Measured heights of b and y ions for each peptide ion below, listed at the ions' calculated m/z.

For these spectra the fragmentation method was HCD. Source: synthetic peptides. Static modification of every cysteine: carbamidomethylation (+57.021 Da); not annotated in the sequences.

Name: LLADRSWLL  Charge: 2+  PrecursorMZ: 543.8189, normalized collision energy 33
132.10 [10] [y1]
227.18 [17] [b2]
245.19 [7] [y2]
421.73 [1] [b7(2+)]
569.34 [2] [b5]
656.37 [5] [b6]
674.40 [6] [y5]
789.43 [9] [y6]
842.45 [37] [b7]
860.46 [100] [y7]
955.54 [17] [b8]
973.55 [21] [y8]

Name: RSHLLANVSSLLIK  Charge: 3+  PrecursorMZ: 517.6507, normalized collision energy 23
147.11 [9] [y1]
191.10 [2] [b3(2+)]
247.65 [30] [b4(2+)]
260.20 [6] [y2]
304.19 [74] [b5(2+)]
330.72 [1] [y6(2+)]
339.71 [72] [b6(2+)]
373.28 [4] [y3]
380.25 [3] [y7(2+)]
381.20 [27] [b3]
396.73 [100] [b7(2+)]
437.27 [8] [y8(2+)]
446.26 [78] [b8(2+)]
472.79 [6] [y9(2+)]
486.36 [2] [y4]
489.78 [12] [b9(2+)]
494.28 [42] [b4]
529.33 [7] [y10(2+)]
533.29 [4] [b10(2+)]
573.40 [11] [y5]
585.88 [3] [y11(2+)]
589.84 [6] [b11(2+)]
607.37 [14] [b5]
646.38 [9] [b12(2+)]
660.43 [79] [y6]
678.40 [12] [b6]
702.92 [4] [b13(2+)]
759.50 [18] [y7]
792.45 [10] [b7]
873.54 [28] [y8]
944.58 [30] [y9]
1057.66 [4] [y10]

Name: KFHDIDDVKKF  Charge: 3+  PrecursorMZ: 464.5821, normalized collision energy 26
166.09 [42] [y1]
261.18 [79] [y4(2+)]
264.63 [25] [b4(2+)]
276.17 [10] [b2]
294.18 [29] [y2]
318.69 [38] [y5(2+)]
321.17 [35] [b5(2+)]
376.20 [13] [y6(2+)]
378.69 [37] [b6(2+)]
413.23 [14] [b3]
422.28 [22] [y3]
432.74 [57] [y7(2+)]
436.20 [30] [b7(2+)]
485.74 [11] [b8(2+)]
490.26 [16] [y8(2+)]
521.34 [16] [y4]
528.26 [66] [b4]
549.78 [21] [b9(2+)]
558.79 [79] [y9(2+)]
613.83 [29] [b10(2+)]
632.32 [100] [y10(2+)]
636.37 [28] [y5]
641.34 [10] [b5]
751.40 [57] [y6]
756.37 [14] [b6]
864.48 [7] [y7]
871.39 [28] [b7]
970.46 [12] [b8]
979.51 [5] [y8]
1098.56 [3] [b9]

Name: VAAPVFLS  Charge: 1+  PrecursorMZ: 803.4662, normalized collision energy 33
171.11 [36] [b2]
219.13 [11] [y2]
242.15 [41] [b3]
339.20 [74] [b4]
366.20 [31] [y3]
438.27 [37] [b5]
562.32 [100] [y5]
585.34 [40] [b6]
633.36 [26] [y6]
698.42 [11] [b7]

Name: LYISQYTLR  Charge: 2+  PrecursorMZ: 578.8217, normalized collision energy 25
175.12 [3] [y1]
277.15 [77] [b2]
288.20 [2] [y2]
340.69 [1] [y5(2+)]
389.25 [5] [y3]
390.24 [8] [b3]
440.75 [11] [y7(2+)]
477.27 [3] [b4]
522.28 [5] [y8(2+)]
552.31 [14] [y4]
680.37 [15] [y5]
767.40 [88] [y6]
768.39 [24] [b6]
880.49 [100] [y7]
1043.55 [11] [y8]

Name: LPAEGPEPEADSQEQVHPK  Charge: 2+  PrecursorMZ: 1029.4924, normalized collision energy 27
211.14 [12] [b2]
244.17 [57] [y2]
282.18 [14] [b3]
381.22 [51] [y3]
411.22 [39] [b4]
468.25 [15] [b5]
480.29 [8] [y4]
608.35 [12] [y5]
682.83 [21] [y12(2+)]
694.34 [85] [b7]
795.87 [26] [y14(2+)]
824.38 [65] [y15(2+)]
888.91 [27] [y16(2+)]
907.91 [85] [b17(2+)]
920.44 [9] [b9]
924.42 [33] [y17(2+)]
952.48 [32] [y8]
972.95 [100] [y18(2+)]
991.47 [13] [b10]
1067.51 [16] [y9]
1106.50 [23] [b11]
1138.55 [24] [y10]
1364.64 [96] [y12]
1450.63 [11] [b14]
1590.74 [26] [y14]
1647.76 [29] [y15]
1677.76 [25] [b16]
1814.82 [21] [b17]
1847.84 [14] [y17]

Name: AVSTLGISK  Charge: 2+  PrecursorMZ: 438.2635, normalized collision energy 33
147.11 [6] [y1]
171.11 [39] [b2]
234.14 [37] [y2]
258.14 [7] [b3]
347.23 [10] [y3]
359.19 [40] [b4]
404.25 [34] [y4]
472.28 [7] [b5]
517.33 [25] [y5]
618.38 [15] [y6]
705.41 [100] [y7]
804.48 [2] [y8]

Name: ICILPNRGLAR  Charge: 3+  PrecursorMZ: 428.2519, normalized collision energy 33
175.12 [13] [y1]
274.12 [21] [b2]
387.21 [3] [b3]
392.23 [27] [y7(2+)]
416.26 [3] [y4]
448.77 [28] [y8(2+)]
505.32 [79] [y9(2+)]
585.33 [100] [y10(2+)]
783.46 [4] [y7]

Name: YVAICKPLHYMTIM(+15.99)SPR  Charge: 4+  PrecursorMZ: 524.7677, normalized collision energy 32
175.12 [22] [y1]
253.62 [5] [y4(2+)]
263.14 [54] [b2]
272.17 [22] [y2]
310.17 [5] [y5(2+)]
334.18 [27] [b3]
359.20 [51] [y3]
447.26 [5] [b4]
497.26 [5] [y12(3+)]
506.24 [100] [y4]
507.74 [5] [y8(2+)]
541.79 [20] [b9(2+)]
550.60 [15] [y13(3+)]
576.27 [17] [y9(2+)]
588.30 [15] [y14(3+)]
611.98 [56] [y15(3+)]
619.32 [22] [y5]
623.33 [12] [b10(2+)]
632.81 [2] [y10(2+)]
645.00 [20] [y16(3+)]
681.34 [39] [y11(2+)]
688.85 [5] [b11(2+)]
720.37 [39] [y6]
739.37 [20] [b12(2+)]
745.39 [24] [y12(2+)]
825.40 [54] [y13(2+)]
851.41 [29] [y7]
881.94 [10] [y14(2+)]
1014.47 [22] [y8]
1151.53 [2] [y9]
1361.67 [5] [y11]

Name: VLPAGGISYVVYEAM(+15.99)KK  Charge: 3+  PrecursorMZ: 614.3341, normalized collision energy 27
147.11 [3] [y1]
213.16 [16] [b2]
393.20 [3] [y6(2+)]
442.73 [3] [y7(2+)]
493.28 [3] [y4]
622.32 [3] [y5]
702.37 [2] [y12(2+)]
730.88 [24] [y13(2+)]
766.39 [22] [y14(2+)]
785.39 [12] [y6]
814.92 [100] [y15(2+)]
884.45 [9] [y7]
983.52 [3] [y8]
1146.59 [2] [y9]
1233.62 [3] [y10]

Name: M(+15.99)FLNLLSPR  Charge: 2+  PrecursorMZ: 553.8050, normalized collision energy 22
175.12 [2] [y1]
272.17 [41] [y2]
295.11 [65] [b2]
359.20 [100] [y3]
408.20 [53] [b3]
472.29 [53] [y4]
522.24 [12] [b4]
585.37 [25] [y5]
635.32 [27] [b5]
699.41 [71] [y6]
748.41 [22] [b6]
812.50 [53] [y7]
835.44 [6] [b7]
959.57 [6] [y8]

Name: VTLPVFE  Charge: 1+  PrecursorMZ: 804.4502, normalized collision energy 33
148.06 [3] [y1]
201.12 [6] [b2]
295.13 [92] [y2]
314.21 [1] [b3]
394.20 [5] [y3]
411.26 [11] [b4]
491.25 [100] [y4]
510.33 [2] [b5]
604.33 [13] [y5]